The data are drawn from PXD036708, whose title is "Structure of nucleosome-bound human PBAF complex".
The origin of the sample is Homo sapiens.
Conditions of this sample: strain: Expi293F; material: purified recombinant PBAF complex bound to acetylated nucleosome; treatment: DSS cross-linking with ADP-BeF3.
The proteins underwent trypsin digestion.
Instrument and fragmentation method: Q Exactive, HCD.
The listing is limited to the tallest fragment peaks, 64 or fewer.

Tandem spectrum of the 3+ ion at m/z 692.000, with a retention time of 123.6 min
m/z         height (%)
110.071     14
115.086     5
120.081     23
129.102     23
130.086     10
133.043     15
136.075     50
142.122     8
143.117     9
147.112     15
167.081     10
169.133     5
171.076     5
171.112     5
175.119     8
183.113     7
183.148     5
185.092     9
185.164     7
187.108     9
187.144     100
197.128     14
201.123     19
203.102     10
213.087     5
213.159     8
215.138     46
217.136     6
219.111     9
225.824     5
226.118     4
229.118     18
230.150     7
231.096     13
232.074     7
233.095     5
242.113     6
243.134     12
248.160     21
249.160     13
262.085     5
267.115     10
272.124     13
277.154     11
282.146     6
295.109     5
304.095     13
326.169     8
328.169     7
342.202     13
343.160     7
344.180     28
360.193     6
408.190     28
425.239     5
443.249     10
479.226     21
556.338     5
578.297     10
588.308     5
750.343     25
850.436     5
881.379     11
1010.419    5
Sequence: TLEVLYMLTEMGDVAC[+57.0215]TK
Chance of being right: 99%
Modifications: carbamidomethylation on C16
Formula: C89H148N20O30S3
Calculated mass: 2072.9832 Da
Explained intensity: 80%
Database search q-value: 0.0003
Observed mass: 2072.978 Da
Specificity: one end was not made by the enzyme
Order taken from the database: T1-L2, Y6-M7, L8-T9, G12-D13
Peak assignments: 129.102 y1-H2O; 130.086 y1-NH3; 133.043 immonium C(cam); 136.075 immonium Y; 143.117 int(VA-CO); 147.112 y1; 171.112 int(VA); 185.164 int(VL-CO); 187.144 a2; 197.128 b2-H2O; 201.123 int(EV-CO); 203.102 int(TE-CO); 213.087 int(TE-H2O); 213.159 int(VL); 215.138 b2; 229.118 int(EV); 230.150 y2-H2O; 231.096 int(TE); 232.074 int(AC[+57.0215]); 243.134 int(LE); 248.160 y2; 249.160 int(LY-CO); 262.085 int(C[+57.0215]T); 267.115 int(YM-CO); 272.124 int(GDV); 277.154 int(LY); 295.109 int(YM); 304.095 int(MGD); 326.169 b3-H2O; 342.202 int(LEV); 343.160 int(GDVA); 344.180 b3; 408.190 y3; 425.239 b4-H2O; 443.249 b4; 479.226 y4; 556.338 b5; 578.297 y5; 750.343 y7; 850.436 b7; 881.379 y8; 1010.419 y9